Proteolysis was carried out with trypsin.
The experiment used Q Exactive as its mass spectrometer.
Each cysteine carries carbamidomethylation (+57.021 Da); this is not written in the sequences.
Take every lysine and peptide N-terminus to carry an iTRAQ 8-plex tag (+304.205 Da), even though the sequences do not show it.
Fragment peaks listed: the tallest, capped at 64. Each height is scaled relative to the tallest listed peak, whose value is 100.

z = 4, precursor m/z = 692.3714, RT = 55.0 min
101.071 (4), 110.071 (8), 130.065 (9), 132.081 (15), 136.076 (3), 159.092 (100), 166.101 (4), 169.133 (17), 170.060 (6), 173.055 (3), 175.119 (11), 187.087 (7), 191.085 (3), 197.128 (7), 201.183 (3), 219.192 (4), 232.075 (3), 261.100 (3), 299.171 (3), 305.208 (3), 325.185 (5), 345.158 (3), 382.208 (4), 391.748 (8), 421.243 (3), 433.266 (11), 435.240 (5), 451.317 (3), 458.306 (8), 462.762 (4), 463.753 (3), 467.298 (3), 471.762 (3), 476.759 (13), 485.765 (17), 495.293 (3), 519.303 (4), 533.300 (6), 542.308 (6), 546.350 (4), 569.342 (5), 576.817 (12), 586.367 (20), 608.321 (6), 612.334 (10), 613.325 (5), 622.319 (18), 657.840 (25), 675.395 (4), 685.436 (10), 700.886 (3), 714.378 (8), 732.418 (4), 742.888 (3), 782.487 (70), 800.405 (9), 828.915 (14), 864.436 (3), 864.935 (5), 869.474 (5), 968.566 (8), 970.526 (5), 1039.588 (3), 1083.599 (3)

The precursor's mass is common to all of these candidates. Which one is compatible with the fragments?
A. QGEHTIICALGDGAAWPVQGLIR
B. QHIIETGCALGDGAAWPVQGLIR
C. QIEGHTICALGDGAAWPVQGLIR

C
b and y ions that find a matching peak: 20 for A, 18 for B and 25 for C.

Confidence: high
Labelled peaks:
101.071,imm(Q)
110.071,imm(H)
159.092,imm(W)
169.133,internal PV-CO
173.055,internal GD
175.119,y(1)
197.128,internal PV
232.075,internal CA
299.171,internal QGL
325.185,internal PVQ
345.158,internal ICA
382.208,internal PVQG
391.748,y(7)^2
433.266,b(1)
435.240,b(5)^2
458.306,y(4)
476.759,b(6)-H2O^2
485.765,b(6)^2
495.293,internal PVQGL
533.300,b(7)-H2O^2
542.308,b(7)^2
546.350,b(2)
569.342,y(5)-NH3
586.367,y(5)
613.325,b(8)-H2O^2
622.319,b(8)^2
657.840,b(9)^2
675.395,b(3)
685.436,y(6)
714.378,b(10)^2
732.418,b(4)
742.888,b(11)^2
782.487,y(7)
800.405,b(12)^2
828.915,b(13)^2
864.436,b(14)^2
864.935,b(14)^2 iso1
869.474,b(5)
968.566,y(8)
970.526,b(6)
1039.588,y(9)
1083.599,b(7)